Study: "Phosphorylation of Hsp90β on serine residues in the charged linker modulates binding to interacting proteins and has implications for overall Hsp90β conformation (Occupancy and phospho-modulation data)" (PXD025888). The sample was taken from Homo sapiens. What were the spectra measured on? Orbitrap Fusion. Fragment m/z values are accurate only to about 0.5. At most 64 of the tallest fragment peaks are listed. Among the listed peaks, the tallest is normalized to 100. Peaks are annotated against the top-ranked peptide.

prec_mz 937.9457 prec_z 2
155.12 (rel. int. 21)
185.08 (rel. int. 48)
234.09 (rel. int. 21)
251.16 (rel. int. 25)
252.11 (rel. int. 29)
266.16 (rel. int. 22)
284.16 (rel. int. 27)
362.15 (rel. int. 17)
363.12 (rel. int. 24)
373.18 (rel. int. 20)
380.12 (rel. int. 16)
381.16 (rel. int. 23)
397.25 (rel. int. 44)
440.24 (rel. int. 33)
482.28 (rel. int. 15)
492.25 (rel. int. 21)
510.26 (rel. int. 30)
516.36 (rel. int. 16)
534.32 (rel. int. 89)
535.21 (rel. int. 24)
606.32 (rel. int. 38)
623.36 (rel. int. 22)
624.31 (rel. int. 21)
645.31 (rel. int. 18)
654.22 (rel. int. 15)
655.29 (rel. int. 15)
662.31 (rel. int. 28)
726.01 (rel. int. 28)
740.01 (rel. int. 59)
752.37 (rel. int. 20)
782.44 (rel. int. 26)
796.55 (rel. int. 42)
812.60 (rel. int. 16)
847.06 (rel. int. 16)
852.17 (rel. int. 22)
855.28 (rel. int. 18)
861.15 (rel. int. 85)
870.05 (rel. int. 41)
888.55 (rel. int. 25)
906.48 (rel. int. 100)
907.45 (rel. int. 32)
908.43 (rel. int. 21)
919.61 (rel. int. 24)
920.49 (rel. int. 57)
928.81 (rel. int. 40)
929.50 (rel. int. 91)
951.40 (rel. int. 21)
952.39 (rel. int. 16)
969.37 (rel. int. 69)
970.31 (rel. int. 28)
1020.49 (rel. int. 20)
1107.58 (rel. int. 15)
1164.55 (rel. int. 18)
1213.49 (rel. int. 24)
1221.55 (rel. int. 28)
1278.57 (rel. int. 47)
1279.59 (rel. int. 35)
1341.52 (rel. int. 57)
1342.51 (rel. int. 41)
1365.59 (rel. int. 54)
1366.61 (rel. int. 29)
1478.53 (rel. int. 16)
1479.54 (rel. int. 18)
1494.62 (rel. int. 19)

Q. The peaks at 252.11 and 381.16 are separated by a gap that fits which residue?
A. It works out to 129.05, which fits glutamate (E) (residue mass 129.04).

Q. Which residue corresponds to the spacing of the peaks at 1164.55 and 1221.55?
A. Observed difference: 57.00. Matching residue: glycine (G). Residue mass: 57.02.

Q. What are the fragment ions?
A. 155.12 = y1+, 284.16 = y2+, 397.25 = y3+, 534.32 = y4+, 662.31 = y5+, 906.48 = y7+, 1020.49 = y8+, 1107.58 = y9+, 1164.55 = y10+, 1221.55 = y11+, 1278.57 = y12+, 1365.59 = y13+, 1494.62 = y14+, 812.60 = y15++, 870.05 = y16++, 252.11 = b2+, 381.16 = b3+, 510.26 = b4+, 654.22 = b6+, 855.28 = b9+, 969.37 = b10+, 1213.49 = b12+, 1341.52 = b13+, 1478.53 = b14+, 740.01 = b14++, 796.55 = b15++, 266.16 = y2-H2O+, 380.12 = y3-NH3+, 516.36 = y4-H2O+, 645.31 = y5-NH3+, 888.55 = y7-H2O+, 234.09 = b2-H2O+, 363.12 = b3-H2O+, 492.25 = b4-H2O+, 951.40 = b10-H2O+, 482.28 = a4+, 861.15 = b16++ or y16-H2O++, 928.81 = precursor-H2O++, 535.21 = y4+ isotope, 907.45 = y7+ isotope, 970.31 = b10+ isotope, 1279.59 = y12+ isotope, 1342.51 = b13+ isotope, 1366.61 = y13+ isotope, 1479.54 = b14+ isotope

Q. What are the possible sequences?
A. K[+8.0142]DEESGGGSNPFQHLEK[+8.0142] (confidence 0.99)

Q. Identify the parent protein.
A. Coatomer subunit gamma-1 (COPG1, Q9Y678), residues 8 to 24.

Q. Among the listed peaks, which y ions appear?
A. y1, y2, y3, y4, y5, y7, y8, y9, y10, y11, y12, y13, y14, y15 and y16.